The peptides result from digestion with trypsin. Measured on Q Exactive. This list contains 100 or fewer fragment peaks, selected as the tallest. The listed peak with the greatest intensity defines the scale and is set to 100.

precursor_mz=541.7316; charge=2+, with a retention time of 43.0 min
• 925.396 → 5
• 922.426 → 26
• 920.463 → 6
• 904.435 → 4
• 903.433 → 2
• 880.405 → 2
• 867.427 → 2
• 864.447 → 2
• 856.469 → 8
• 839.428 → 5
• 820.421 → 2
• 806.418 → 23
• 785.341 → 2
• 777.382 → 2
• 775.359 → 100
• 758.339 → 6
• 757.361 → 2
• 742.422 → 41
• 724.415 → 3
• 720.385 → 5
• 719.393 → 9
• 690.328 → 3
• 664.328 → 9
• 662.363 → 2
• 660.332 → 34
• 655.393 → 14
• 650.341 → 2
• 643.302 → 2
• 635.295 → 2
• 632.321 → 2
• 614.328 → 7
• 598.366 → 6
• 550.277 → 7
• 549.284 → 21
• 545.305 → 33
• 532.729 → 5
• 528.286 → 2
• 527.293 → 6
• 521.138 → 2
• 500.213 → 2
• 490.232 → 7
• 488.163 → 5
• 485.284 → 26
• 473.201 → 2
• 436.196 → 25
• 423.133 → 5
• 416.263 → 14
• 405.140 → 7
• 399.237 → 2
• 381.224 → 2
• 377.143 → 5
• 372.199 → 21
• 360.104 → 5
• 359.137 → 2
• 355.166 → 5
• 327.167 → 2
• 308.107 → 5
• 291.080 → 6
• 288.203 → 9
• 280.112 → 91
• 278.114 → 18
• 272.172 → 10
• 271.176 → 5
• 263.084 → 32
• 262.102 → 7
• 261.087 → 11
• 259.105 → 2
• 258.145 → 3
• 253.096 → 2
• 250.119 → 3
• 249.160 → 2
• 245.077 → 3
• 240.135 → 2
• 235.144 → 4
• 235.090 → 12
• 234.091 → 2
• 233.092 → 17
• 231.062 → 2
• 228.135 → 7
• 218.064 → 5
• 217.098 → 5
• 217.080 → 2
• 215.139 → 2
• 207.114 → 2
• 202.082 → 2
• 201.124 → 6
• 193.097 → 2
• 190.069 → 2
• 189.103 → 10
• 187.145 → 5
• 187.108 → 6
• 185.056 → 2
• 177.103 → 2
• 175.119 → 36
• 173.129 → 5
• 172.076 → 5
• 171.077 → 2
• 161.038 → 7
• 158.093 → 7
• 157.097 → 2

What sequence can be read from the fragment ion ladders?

For precursor m/z 541.7316 and charge 2+: neutral mass 1081.449 Da.

y series | from C-terminus | start H2O + H+ (19.018):
y1 175.119: +156.101 = R
y2 288.203: +113.084 = L/I
y3 416.263: +128.060 = Q
y4 545.305: +129.042 = E
y5 660.332: +115.027 = D
y6 775.359: +115.027 = D
y7 922.426: +147.067 = F
Interval from the last y ion to the full peptide (MH+): 160.03 = C(+57.02)

b ladder, read from the N-terminal end, beginning with a proton (1.007):
b2 308.107: +307.100 = tentatively C(+57.02) + F, order unknown
b3 423.133: +115.026 = D

The matched peptide is C[Carbamidomethyl]FDDEQIR, calculated mass 1081.450 Da. These steps cannot tell L from I.

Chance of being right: 99%
Marked peaks:
y1-NH3: 158.093
y1: 175.119
internal DE-CO: 217.080
internal DD: 231.062
internal DE: 245.077
y2-NH3: 271.176
a2: 280.112
y2: 288.203
b2: 308.107
internal DDE: 360.104
y3-NH3: 399.237
y3: 416.263
b3: 423.133
internal DDEQ: 488.163
y4-H2O: 527.293
precursor-H2O 2+: 532.729
y4: 545.305
y5-NH3: 643.302
y5: 660.332
y6-NH3: 758.339
y6: 775.359
y7: 922.426